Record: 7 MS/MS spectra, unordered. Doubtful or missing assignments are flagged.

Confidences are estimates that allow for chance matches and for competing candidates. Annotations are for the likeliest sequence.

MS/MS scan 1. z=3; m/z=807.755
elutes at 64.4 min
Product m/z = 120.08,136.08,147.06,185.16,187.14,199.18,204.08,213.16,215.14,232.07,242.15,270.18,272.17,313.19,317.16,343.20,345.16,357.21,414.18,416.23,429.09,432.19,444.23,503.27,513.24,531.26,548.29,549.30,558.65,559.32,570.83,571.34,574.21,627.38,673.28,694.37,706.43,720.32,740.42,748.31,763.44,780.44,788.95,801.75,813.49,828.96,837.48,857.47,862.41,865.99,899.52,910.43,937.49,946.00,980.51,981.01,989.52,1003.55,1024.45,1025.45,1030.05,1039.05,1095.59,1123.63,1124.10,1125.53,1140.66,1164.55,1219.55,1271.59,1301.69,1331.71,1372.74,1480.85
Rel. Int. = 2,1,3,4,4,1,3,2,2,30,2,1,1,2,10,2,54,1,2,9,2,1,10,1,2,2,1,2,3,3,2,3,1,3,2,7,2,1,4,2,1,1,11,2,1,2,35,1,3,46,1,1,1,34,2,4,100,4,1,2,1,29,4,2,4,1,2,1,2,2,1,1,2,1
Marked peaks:
- 272.17: y2 +PR
- 1140.66: y10
- 570.83: y10++
- 627.38: y11++ +L
- 740.42: y13++ +PE
- 788.95: y14++ +P
- 837.48: y15++ +P
- 865.99: y16++ +G
- 946.00: y17++ +C(+57.02)
- 989.52: y18++ +S
- 1039.05: y19++ +V
- 1095.59: y20++ +L
- 1124.10: y21++ +G
- 232.07: b2 +(+43.01)-MG
- 345.16: b3 +L
- 444.23: b4 +V
- 531.26: b5 +S
- 748.31: b7 +C(+57.02)G
- 1123.63: y10-NH3
- 780.44: y14-NH3++
- 828.96: y15-NH3++
- 857.47: y16-NH3++
- 937.49: y17-NH3++
- 980.51: y18-H2O++
- 981.01: y18-NH3++
- 1030.05: y19-H2O++
- 513.24: b5-H2O
- 673.28: b6-H2O
- 147.06: a1
- 204.08: a2
- 317.16: a3
- 416.23: a4
- 503.27: a5
- 720.32: a7
- 801.75: p-H2O+++
- 185.16: LV-CO internal
- 213.16: LV internal
- 270.18: GLV internal
- 313.19: LAQ internal
- 357.21: GLVS internal
- 120.08: Imm-F
- 571.34: y10++ iso1
Peptide: (+43.01)-MGLVSC(+57.02)GPPPELPLAQVFGRPR
Probability correct: 0.99
Share of listed intensity explained: 88%; Protein's organism: Homo sapiens; Precursor neutral mass: 2420.243 Da

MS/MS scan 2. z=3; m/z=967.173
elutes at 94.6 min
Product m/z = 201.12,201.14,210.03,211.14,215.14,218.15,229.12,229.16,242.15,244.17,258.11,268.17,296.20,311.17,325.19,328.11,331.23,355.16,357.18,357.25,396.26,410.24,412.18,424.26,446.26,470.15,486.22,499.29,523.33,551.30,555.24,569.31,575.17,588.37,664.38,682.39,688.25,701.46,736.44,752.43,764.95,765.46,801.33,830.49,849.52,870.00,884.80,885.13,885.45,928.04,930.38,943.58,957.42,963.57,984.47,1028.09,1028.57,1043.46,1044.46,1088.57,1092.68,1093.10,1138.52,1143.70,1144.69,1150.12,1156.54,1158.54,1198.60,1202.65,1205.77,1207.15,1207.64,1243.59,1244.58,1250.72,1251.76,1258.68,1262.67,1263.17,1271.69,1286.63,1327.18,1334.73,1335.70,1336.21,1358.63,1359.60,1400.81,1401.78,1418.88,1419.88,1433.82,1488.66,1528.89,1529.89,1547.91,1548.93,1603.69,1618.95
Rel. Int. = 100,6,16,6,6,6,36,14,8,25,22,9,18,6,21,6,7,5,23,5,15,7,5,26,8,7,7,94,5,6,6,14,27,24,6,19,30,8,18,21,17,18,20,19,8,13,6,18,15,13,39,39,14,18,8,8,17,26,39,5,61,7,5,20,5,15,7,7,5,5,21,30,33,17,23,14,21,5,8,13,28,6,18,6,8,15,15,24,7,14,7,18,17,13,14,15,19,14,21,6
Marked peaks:
- 218.15: y2 +AK
- 331.23: y3 +L
- 588.37: y6 +GSL
- 701.46: y7 +L
- 830.49: y8 +E
- 943.58: y9 +L
- 1143.70: y11 +SI
- 1400.81: y13 +EQ
- 1528.89: y14 +K
- 764.95: y14++
- 928.04: y17++ +VQV
- 963.57: y18++ +A
- 1028.09: y19++ +E
- 1150.12: y21++ +DE
- 1207.15: y22++ +N
- 1271.69: y23++ +E
- 1335.70: y24++ +Q
- 229.12: b2 +DI
- 357.18: b3 +Q
- 486.22: b4 +E
- 870.00: y16-NH3++
- 1262.67: y23-H2O++
- 1263.17: y23-NH3++
- 1327.18: y24-NH3++
- 201.12: a2
- 765.46: y14++ iso1
- 1336.21: y24++ iso1
- 1529.89: y14 iso1
Peptide: DIQENDEEAVQVKEQSILELGSLLAK via the M+1 peak
Probability correct: 0.90
Share of listed intensity explained: 33%; Protein's organism: Homo sapiens; Precursor neutral mass: 2898.497 Da (M+1 peak)

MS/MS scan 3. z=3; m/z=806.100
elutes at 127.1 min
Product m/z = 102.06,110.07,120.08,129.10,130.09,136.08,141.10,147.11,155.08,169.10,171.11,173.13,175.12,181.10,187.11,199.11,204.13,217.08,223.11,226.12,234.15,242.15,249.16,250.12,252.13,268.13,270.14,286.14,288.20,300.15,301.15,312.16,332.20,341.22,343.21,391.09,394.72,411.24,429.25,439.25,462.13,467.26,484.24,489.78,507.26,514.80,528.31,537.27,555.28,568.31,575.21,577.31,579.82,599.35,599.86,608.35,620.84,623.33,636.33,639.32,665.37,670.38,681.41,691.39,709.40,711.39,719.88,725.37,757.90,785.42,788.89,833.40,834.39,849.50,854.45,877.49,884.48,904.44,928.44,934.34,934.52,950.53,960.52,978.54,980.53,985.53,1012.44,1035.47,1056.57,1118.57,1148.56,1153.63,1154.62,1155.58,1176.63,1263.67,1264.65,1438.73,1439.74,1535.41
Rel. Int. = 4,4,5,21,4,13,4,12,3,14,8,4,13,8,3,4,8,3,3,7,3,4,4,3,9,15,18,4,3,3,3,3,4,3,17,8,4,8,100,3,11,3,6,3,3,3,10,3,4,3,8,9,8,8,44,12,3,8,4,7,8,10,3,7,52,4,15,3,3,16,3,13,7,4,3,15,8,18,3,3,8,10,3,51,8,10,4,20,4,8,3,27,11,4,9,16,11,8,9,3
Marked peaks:
- 147.11: y1 +K
- 204.13: y2 +G
- 332.20: y4 +GA
- 429.25: y5 +P
- 528.31: y6 +V
- 599.35: y7 +A
- 670.38: y8 +A
- 785.42: y9 +D
- 884.48: y10 +V
- 985.53: y11 +T
- 1056.57: y12 +A
- 1153.63: y13 +P
- 577.31: y13++
- 620.84: y14++ +S
- 719.88: y16++ +PT
- 854.45: y19++ +PAT
- 343.21: b3 +RSV
- 608.35: b6 +PPA
- 709.40: b7 +T
- 877.49: b9 +PA
- 439.25: b9++
- 978.54: b10 +T
- 489.78: b10++
- 1176.63: b12 +PT
- 1263.67: b13 +S
- 129.10: y1-H2O
- 130.09: y1-NH3
- 187.11: y2-NH3
- 568.31: y13-H2O++
- 691.39: b7-H2O
- 394.72: b8-H2O++
- 960.52: b10-H2O
- 579.82: b12-H2O++
- 623.33: b13-H2O++
- 757.90: b16-H2O++
- 681.41: a7
- 849.50: a9
- 141.10: PA-CO internal
- 155.08: PG internal
- 169.10: PA internal
- 171.11: AV internal
- 181.10: TP-H2O internal
- 199.11: TP internal
- 226.12: PGA internal
- 242.15: AAV internal
- 252.13: PAT-H2O internal
- 268.13: PTS-H2O internal
- 270.14: PAT internal
- 286.14: PTS internal
- 300.15: TPT internal
- 484.24: PATVD internal
- 555.28: PATPTS internal
Peptide: RSVPPATPATPTSPATVDAAVPGAGK
Probability correct: 0.99
Share of listed intensity explained: 64%; Protein's organism: Homo sapiens; Precursor neutral mass: 2415.278 Da

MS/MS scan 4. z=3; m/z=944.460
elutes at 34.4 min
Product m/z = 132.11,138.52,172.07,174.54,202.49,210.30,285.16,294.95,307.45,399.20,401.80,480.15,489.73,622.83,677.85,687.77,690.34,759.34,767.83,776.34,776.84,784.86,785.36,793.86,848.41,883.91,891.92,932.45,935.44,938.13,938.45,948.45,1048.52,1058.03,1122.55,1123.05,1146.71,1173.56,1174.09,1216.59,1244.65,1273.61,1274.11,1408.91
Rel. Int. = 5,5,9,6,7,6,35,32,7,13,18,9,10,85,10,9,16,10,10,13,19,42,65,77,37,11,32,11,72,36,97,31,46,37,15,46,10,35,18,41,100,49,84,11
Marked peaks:
- 690.34: y6
- 848.41: y8 +GT
- 935.44: y9 +S
- 1048.52: y10 +L
- 1244.65: y12 +PV
- 622.83: y12++
- 1058.03: y21++
- 1122.55: y22++ +E
- 1216.59: y24++ +ST
- 1273.61: y25++ +N
- 172.07: b2 +NG
- 285.16: b3 +L
- 399.20: b4 +N
- 793.86: b16++
- 891.92: b18++ +PV
- 948.45: b19++ +L
- 677.85: y13-H2O++
- 784.86: b16-H2O++
- 785.36: b16-NH3++
- 938.13: p-H2O+++
- 938.45: p-NH3+++
- 1123.05: y22++ iso1
- 1274.11: y25++ iso1
Peptide: NGLNSTEGEARGNGTQPVLSGTGEETVR via the M+1 peak
Probability correct: 0.90
Share of listed intensity explained: 80%; Protein's organism: Homo sapiens; Precursor neutral mass: 2830.358 Da (M+1 peak)

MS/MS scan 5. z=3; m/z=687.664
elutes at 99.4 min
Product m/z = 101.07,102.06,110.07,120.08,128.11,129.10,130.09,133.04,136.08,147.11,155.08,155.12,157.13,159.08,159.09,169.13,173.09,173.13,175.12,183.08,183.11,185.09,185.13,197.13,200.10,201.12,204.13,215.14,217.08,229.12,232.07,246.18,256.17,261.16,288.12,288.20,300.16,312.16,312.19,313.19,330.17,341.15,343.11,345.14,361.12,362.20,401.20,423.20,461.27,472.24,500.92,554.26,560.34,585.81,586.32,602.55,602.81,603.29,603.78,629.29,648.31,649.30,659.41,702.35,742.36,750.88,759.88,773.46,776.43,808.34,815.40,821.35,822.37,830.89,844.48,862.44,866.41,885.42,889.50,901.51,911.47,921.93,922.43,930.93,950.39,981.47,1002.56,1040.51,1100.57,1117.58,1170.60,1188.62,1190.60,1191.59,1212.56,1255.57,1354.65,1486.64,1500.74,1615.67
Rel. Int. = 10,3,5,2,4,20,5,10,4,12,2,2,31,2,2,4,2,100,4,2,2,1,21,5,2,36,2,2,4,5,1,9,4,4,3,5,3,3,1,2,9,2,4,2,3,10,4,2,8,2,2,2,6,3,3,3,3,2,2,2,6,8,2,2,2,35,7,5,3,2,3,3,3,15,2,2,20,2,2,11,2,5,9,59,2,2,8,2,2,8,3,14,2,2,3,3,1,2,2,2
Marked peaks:
- 147.11: y1 +K
- 246.18: y2 +V
- 649.30: y5 +NC(+57.02)E
- 821.35: y7 +GD
- 950.39: y8 +E
- 702.35: y12++
- 1500.74: y13 +P
- 750.88: y13++
- 830.89: y14++ +C(+57.02)
- 866.41: y15++ +A
- 930.93: y16++ +E
- 201.12: b2 +TV
- 330.17: b3 +E
- 401.20: b4 +A
- 129.10: y1-H2O
- 130.09: y1-NH3
- 742.36: y13-NH3++
- 921.93: y16-H2O++
- 922.43: y16-NH3++
- 183.11: b2-H2O
- 312.16: b3-H2O
- 173.13: a2
- 169.13: PV-CO internal
- 197.13: PV internal
- 229.12: VE internal
- 232.07: AC(+57.02) internal
- 300.16: VEA internal
- 343.11: EAC(+57.02)-H2O internal
- 361.12: EAC(+57.02) internal
- 102.06: Imm-E
- 133.04: Imm-C(cam)
Peptide: TVEAC(+57.02)PVVRVEGDNC(+57.02)EVK
Probability correct: 0.99
Share of listed intensity explained: 59%; Protein's organism: Homo sapiens; Precursor neutral mass: 2059.970 Da

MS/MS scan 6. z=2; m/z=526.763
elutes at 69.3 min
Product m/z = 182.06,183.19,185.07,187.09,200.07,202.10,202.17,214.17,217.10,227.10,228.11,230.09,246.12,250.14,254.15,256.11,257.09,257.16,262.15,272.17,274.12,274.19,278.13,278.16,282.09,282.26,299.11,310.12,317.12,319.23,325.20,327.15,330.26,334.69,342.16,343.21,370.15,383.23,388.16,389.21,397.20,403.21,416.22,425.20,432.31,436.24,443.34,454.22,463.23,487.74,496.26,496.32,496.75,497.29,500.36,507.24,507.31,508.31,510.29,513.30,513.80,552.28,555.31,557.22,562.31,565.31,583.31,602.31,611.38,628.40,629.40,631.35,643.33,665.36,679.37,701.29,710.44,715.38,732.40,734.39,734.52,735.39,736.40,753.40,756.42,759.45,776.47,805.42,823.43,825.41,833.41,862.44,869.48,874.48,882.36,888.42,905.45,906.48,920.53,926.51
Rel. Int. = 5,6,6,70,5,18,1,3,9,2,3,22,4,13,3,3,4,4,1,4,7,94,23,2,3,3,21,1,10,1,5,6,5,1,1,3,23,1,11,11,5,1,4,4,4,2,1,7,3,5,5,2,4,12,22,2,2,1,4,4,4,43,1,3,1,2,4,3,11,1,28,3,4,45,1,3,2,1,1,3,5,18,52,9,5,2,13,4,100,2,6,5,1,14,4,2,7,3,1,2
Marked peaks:
- 274.19: y2 +VR
- 389.21: y3 +D
- 552.28: y4 +Y
- 665.36: y5 +L
- 736.40: y6 +A
- 823.43: y7 +S
- 230.09: b1 +(+43.01)-W
- 317.12: b2 +S
- 388.16: b3 +A
- 257.16: y2-NH3
- 805.42: y7-H2O
- 403.21: y7-H2O++
- 299.11: b2-H2O
- 370.15: b3-H2O
- 202.10: a1
Peptide: (+43.01)-WSALYDVR
Probability correct: 0.99
Share of listed intensity explained: 49%; Protein's organism: Homo sapiens; Precursor neutral mass: 1051.511 Da

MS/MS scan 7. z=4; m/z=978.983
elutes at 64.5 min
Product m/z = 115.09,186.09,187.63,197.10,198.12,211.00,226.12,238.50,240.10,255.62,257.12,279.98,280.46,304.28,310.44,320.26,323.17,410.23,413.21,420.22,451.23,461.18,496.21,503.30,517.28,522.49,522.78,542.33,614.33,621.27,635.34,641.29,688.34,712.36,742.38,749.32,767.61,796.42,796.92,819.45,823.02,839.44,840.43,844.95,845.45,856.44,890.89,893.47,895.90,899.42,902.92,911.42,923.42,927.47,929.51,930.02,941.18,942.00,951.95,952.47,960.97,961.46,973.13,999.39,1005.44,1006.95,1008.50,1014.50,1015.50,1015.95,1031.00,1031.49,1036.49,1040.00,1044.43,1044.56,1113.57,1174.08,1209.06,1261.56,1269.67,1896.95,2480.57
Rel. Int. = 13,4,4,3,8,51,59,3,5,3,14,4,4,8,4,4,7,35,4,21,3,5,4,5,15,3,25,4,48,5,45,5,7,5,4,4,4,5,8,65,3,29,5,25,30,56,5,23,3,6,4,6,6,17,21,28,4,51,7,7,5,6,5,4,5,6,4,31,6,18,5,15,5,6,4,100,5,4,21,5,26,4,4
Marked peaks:
- 819.45: y7
- 410.23: y7++
- 1044.56: y9 +PQ
- 522.78: y9++
- 1269.67: y11 +PQ
- 635.34: y11++
- 796.42: y14++ +PPQ
- 844.95: y15++ +P
- 893.47: y16++ +P
- 942.00: y17++ +P
- 621.27: b6
- 749.32: b7 +Q
- 1005.44: b9 +QQ
- 1261.56: b11 +QQ
- 323.17: QPP internal
- 420.22: QPPP internal
- 451.23: QQPP internal
- 517.28: PPPPQ internal
- 614.33: PPPPPQ internal
- 796.92: y14++ iso1
- 845.45: y15++ iso1
Peptide: MTPSGFQQQQQQQQQQQPPPPPQPQPQPPQPQPR via the M+1 peak
Probability correct: 0.55
Lower-ranked matches: MTPSGFQQQQQQQQ(+0.98)QQQPPPPPQPQPQPPQPQPR (prob. 0.05); MTPSGFQQQQQQQQQ(+0.98)QQPPPPPQPQPQPPQPQPR (prob. 0.05); MTPSGFQQQQQQQ(+0.98)QQQQPPPPPQPQPQPPQPQPR (prob. 0.05)
Precursor neutral mass: 3911.903 Da (M+1 peak)

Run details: Organism of origin: Homo sapiens. Protease for the digest: trypsin. MS/MS fragmentation: HCD.